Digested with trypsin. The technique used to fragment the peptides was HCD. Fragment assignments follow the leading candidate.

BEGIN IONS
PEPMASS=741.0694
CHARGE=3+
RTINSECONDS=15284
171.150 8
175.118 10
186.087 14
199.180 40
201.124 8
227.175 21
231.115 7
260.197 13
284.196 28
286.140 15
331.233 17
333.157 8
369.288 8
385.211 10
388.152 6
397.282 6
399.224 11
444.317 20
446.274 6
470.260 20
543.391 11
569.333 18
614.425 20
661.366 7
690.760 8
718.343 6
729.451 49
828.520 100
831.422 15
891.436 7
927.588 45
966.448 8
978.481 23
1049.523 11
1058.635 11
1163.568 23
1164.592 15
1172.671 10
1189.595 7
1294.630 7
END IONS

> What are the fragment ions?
{"y2": 260.197, "y3": 331.233, "y4": 444.317, "y5": 543.391, "y6": 614.425, "y7": 729.451, "y8": 828.520, "y9": 927.588, "y10": 1058.635, "y11": 1172.671, "b2": 227.175, "b3": 284.196, "b4": 397.282, "b6": 569.333, "b8": 831.422, "b9": 978.481, "b10": 1049.523, "b11": 1163.568, "b12": 1294.630, "a2": 199.180, "a4": 369.288, "int. AN": 186.087, "int. MV": 231.115, "int. GIN[Deamidated]": 286.140, "int. FAN": 333.157, "int. VVDA": 385.211, "int. IGIN[Deamidated]": 399.224}

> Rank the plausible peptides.
IIGIN[Deamidated]GDFFANMVVDAVLAIK (prob. 99%)

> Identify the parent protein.
T-complex protein 1 subunit alpha (TCP1, P17987), residues 160 to 180.

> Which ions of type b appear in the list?
b2, b3, b4, b6, b8, b9, b10, b11 and b12.